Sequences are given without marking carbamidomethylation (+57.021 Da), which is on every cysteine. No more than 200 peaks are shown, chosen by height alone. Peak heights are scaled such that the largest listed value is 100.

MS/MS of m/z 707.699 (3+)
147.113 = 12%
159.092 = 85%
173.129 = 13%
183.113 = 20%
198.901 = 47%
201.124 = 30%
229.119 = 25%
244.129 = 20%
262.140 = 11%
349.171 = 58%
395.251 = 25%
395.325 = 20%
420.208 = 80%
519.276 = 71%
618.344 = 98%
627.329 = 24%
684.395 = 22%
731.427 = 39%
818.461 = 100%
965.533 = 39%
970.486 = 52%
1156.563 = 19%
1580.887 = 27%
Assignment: LDVDKLNGDWFSIVVASDK (prob. 99%)
Intensity explained: 81%; Bond coverage: 12 of 18; Measured neutral mass: 2120.075 Da
What each peak is: [(147.113, "y1"), (159.092, "W immonium"), (201.124, "a2"), (229.119, "b2"), (244.129, "y2-H2O"), (262.140, "y2"), (349.171, "y3"), (420.208, "y4"), (519.276, "y5"), (618.344, "y6"), (684.395, "b6"), (731.427, "y7"), (818.461, "y8"), (965.533, "y9"), (970.486, "b9"), (1156.563, "b10")]

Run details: The biological material was derived from Rattus norvegicus. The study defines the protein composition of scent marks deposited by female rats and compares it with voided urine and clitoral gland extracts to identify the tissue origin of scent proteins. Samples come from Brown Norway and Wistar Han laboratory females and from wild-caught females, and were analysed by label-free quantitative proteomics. The sample: method: nanoLC-MS/MS, data-dependent acquisition, label-free. Enzyme used for proteolysis: trypsin.